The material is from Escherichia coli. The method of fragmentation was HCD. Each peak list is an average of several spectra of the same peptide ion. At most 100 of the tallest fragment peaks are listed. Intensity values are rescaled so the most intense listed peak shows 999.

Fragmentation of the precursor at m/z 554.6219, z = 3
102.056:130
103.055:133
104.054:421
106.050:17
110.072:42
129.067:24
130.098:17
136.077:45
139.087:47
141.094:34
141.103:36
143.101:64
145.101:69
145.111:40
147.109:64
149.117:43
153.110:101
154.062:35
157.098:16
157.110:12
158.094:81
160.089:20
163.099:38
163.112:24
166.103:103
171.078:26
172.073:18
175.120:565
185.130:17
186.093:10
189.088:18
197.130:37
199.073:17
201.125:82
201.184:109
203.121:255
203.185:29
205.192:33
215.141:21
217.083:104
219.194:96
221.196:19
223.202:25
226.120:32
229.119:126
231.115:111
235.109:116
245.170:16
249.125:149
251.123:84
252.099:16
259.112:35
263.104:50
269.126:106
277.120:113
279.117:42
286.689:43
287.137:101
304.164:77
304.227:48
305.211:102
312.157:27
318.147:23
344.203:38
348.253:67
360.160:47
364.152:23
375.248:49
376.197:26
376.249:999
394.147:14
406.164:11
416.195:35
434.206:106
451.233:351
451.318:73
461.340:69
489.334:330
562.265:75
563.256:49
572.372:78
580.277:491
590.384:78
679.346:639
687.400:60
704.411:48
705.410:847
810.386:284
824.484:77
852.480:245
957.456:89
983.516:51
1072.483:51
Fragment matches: 175.12 [y1 +R], 304.16 [y2 +E], 451.23 [y3 +F], 226.12 [y3^2+], 580.28 [y4 +E], 679.35 [y5 +V], 810.39 [y6 +M], 957.46 [y7 +F], 1072.48 [y8 +D], 376.25 [b1 +(itraq8)-A], 489.33 [b2 +L], 590.38 [b3 +T], 705.41 [b4 +D], 852.48 [b5 +F], 983.52 [b6 +M], 157.11 [y1-H2O], 158.09 [y1-NH3], 287.14 [y2-NH3], 434.21 [y3-NH3], 562.27 [y4-H2O], 563.26 [y4-NH3], 572.37 [b3-H2O], 687.40 [b4-H2O], 348.25 [a1], 461.34 [a2], 824.48 [a5], 189.09 [internal TD-CO], 197.13 [internal LT-H2O], 199.07 [internal TD-H2O], 201.13 [internal VE-CO], 203.12 [internal MV-CO], 215.14 [internal LT], 217.08 [internal TD], 229.12 [internal VE], 231.12 [internal MV], 235.11 [internal DF-CO], 249.13 [internal EF-CO], 251.12 [internal FM-CO], 259.11 [internal EF-H2O], 263.10 [internal DF], 277.12 [internal EF], 279.12 [internal FM], 360.16 [internal MVE], 364.15 [internal TDF], 394.15 [internal DFM], 406.16 [internal EFE], 102.06 [imm(E)], 104.05 [imm(M)], 305.21 [whole tag]
Likeliest peptide: (itraq8)-ALTDFMVEFER, very high, 99%
Bond coverage: 10 of 10; Taxon: Escherichia coli